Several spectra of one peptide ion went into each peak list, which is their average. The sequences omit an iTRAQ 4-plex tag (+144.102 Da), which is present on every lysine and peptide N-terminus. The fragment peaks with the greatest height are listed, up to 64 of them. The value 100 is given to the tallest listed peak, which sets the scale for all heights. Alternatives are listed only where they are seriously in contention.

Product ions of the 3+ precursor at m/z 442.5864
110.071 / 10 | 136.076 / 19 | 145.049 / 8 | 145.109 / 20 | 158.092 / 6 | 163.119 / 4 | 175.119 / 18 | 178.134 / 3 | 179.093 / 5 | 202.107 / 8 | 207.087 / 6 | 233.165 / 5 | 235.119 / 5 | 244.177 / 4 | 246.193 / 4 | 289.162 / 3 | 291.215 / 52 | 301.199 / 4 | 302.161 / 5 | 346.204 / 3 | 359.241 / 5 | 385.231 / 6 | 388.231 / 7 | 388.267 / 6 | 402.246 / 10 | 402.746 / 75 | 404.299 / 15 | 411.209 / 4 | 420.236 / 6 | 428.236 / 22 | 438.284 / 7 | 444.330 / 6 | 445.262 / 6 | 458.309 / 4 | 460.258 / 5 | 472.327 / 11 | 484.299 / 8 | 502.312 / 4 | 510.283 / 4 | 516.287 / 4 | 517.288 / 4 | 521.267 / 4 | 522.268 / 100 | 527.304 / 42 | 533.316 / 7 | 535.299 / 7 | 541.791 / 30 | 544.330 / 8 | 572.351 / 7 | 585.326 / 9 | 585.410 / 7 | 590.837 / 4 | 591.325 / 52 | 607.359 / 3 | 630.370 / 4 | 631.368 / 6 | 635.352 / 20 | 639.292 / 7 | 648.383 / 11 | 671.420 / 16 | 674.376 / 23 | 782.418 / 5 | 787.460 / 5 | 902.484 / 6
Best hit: VYDLFVNRR (0.99)
Calculated monoisotopic mass: 1324.7374 Da; Residues whose order the peaks leave open: N7-R8
Peak identities:
110.071 / 10 [none] | 136.076 / 19 [immonium Y] | 145.049 / 8 [none] | 145.109 / 20 [intact tag] | 158.092 / 6 [y1-NH3] | 163.119 / 4 [none] | 175.119 / 18 [y1] | 178.134 / 3 [none] | 179.093 / 5 [none] | 202.107 / 8 [none] | 207.087 / 6 [none] | 233.165 / 5 [none] | 235.119 / 5 [none] | 244.177 / 4 [b1] | 246.193 / 4 [none] | 289.162 / 3 [none] | 291.215 / 52 [none] | 301.199 / 4 [none] | 302.161 / 5 [none] | 346.204 / 3 [y5 2+] | 359.241 / 5 [none] | 385.231 / 6 [none] | 388.231 / 7 [none] | 388.267 / 6 [none] | 402.246 / 10 [none] | 402.746 / 75 [y6 2+] | 404.299 / 15 [none] | 411.209 / 4 [none] | 420.236 / 6 [none] | 428.236 / 22 [y3-NH3] | 438.284 / 7 [none] | 444.330 / 6 [none] | 445.262 / 6 [y3] | 458.309 / 4 [none] | 460.258 / 5 [y7 2+] | 472.327 / 11 [none] | 484.299 / 8 [none] | 502.312 / 4 [none] | 510.283 / 4 [none] | 516.287 / 4 [none] | 517.288 / 4 [int. FVNR] | 521.267 / 4 [none] | 522.268 / 100 [b3] | 527.304 / 42 [y4-NH3] | 533.316 / 7 [none] | 535.299 / 7 [none] | 541.791 / 30 [y8 2+] | 544.330 / 8 [y4] | 572.351 / 7 [none] | 585.326 / 9 [none] | 585.410 / 7 [none] | 590.837 / 4 [none] | 591.325 / 52 [none] | 607.359 / 3 [a4] | 630.370 / 4 [none] | 631.368 / 6 [none] | 635.352 / 20 [b4] | 639.292 / 7 [none] | 648.383 / 11 [none] | 671.420 / 16 [none] | 674.376 / 23 [y5-NH3] | 782.418 / 5 [b5] | 787.460 / 5 [y6-NH3] | 902.484 / 6 [y7-NH3]

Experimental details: Species sampled: Plasmodium falciparum. Ion dissociation was performed by HCD.